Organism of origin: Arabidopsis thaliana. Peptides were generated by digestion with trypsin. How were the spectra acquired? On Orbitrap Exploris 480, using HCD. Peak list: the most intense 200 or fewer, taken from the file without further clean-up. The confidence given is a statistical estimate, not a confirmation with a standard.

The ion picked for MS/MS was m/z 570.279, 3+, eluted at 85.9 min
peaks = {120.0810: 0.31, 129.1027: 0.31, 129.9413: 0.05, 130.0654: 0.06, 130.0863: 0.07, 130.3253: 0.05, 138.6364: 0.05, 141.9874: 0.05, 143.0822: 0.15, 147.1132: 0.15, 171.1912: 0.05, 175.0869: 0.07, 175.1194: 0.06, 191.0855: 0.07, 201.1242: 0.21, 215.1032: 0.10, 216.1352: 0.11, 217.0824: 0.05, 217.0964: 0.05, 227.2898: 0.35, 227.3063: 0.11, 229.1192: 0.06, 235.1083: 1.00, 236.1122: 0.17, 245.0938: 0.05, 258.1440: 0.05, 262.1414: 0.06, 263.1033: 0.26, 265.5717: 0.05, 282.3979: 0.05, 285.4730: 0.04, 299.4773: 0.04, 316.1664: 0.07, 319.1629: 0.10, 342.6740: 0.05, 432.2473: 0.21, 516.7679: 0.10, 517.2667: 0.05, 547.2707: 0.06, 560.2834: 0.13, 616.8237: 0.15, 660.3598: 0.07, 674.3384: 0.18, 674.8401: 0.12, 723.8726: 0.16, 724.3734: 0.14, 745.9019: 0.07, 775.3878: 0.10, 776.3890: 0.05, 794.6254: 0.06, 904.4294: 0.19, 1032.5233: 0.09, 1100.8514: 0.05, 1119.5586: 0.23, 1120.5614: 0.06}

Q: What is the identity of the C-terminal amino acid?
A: Residue: lysine (K).

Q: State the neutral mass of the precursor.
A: Mass (neutral) 1707.815 Da, computed as (m/z − 1.00728) × 3.

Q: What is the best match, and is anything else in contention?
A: DFVDISKEDLDLGDK
Conf.: near certain, 99%

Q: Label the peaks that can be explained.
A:
  120.0810 immonium F
  129.1027 y1-18
  130.0863 y1-17
  147.1132 y1
  201.1242 internal IS
  215.1032 internal VD
  216.1352 internal SK
  229.1192 internal DI
  235.1083 a2
  236.1122 a2 M+1
  245.0938 b2-18
  258.1440 internal KE
  262.1414 y2
  263.1033 b2
  319.1629 y3
  432.2473 y4
  516.7679 y9(2+)
  517.2667 y9(2+) M+1
  547.2707 y5
  560.2834 y10(2+)
  616.8237 y11(2+)
  660.3598 y6
  674.3384 y12(2+)
  674.8401 y12(2+) M+1
  723.8726 y13(2+)
  724.3734 y13(2+) M+1
  775.3878 y7
  776.3890 y7 M+1
  904.4294 y8
  1032.5233 y9
  1119.5586 y10
  1120.5614 y10 M+1

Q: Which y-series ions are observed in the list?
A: y1, y2, y3, y4, y5, y6, y7, y8, y9, y10, y11, y12 and y13.

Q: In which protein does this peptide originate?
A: Heat shock protein 90-6, mitochondrial (HSP90-6, F4JFN3), residues 606 to 620; number of other genes with the same peptide: 2.

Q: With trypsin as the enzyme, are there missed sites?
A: No cut occurred after K7, so the count is 1.